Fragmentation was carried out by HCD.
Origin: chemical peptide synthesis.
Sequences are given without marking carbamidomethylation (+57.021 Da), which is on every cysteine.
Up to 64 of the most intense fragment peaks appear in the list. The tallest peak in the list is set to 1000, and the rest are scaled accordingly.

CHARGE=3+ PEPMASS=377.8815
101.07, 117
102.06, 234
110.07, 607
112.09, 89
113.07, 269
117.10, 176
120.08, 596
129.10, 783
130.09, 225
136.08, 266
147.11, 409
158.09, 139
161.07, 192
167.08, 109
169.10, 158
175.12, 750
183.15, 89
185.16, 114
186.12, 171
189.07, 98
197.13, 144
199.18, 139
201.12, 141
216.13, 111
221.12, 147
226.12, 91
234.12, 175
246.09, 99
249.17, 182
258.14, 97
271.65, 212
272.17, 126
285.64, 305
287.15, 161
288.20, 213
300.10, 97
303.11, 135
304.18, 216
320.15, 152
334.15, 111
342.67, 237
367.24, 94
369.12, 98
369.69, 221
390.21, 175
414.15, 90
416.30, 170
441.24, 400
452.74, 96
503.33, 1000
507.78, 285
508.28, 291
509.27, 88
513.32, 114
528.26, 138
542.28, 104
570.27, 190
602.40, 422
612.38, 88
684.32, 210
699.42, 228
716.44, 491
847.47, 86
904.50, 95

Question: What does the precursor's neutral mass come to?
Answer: Take the m/z, subtract 1.00728, multiply what remains by 3, and you get 1130.623 Da.

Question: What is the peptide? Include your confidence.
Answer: VQGMNVSKLR
How sure: 0.99

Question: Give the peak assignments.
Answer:
ion	m/z
y4	503.33
y1	175.12
y6	716.44
y5	602.40
y9-NH3²⁺	508.28
y9-H2O²⁺	507.78
y6-NH3	699.42
y2	288.20
y3	416.30
y1-NH3	158.09
internal-GMN	303.11
Imm-Q	101.07
y8	904.50
Imm-R-NH3	112.09
y7	847.47

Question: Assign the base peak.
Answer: Assignment for m/z 503.33: y4, i.e. the last 4 residues (SKLR), charge 1+.